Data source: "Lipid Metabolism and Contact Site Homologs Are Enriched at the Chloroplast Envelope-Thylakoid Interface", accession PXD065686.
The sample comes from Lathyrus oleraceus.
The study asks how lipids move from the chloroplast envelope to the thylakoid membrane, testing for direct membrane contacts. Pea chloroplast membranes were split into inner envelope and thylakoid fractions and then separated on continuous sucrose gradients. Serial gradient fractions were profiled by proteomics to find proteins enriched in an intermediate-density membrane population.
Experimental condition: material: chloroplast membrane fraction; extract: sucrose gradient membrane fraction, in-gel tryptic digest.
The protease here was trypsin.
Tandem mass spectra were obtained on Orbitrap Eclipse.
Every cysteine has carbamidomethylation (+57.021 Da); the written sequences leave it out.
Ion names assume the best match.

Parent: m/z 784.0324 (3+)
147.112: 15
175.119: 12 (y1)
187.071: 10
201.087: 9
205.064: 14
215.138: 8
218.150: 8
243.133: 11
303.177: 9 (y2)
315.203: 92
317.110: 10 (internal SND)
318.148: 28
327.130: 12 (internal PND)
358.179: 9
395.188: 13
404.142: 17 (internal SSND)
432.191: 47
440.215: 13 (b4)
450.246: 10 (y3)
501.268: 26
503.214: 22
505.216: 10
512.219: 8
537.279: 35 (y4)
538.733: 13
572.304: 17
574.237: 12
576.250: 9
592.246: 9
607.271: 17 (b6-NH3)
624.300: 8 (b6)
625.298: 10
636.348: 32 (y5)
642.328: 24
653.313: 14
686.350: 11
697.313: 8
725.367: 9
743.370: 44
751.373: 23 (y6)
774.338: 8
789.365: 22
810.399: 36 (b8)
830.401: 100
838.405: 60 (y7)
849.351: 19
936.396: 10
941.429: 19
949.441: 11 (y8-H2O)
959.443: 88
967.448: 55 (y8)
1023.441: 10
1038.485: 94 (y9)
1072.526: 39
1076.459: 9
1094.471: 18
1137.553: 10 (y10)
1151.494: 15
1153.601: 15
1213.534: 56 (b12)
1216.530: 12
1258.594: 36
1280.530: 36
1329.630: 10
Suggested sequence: IPNDPSSVSSNDVAESDVSFQR 0.99
PTMs: none
Theoretical neutral mass: 2349.0721 Da
Error: +1.4 ppm
Backbone bonds with an ion: 13 of 21
Measured neutral mass: 2349.075 Da
Order not shown by the fragments: I1-D4, P5-S6, S7-V8, S9-D12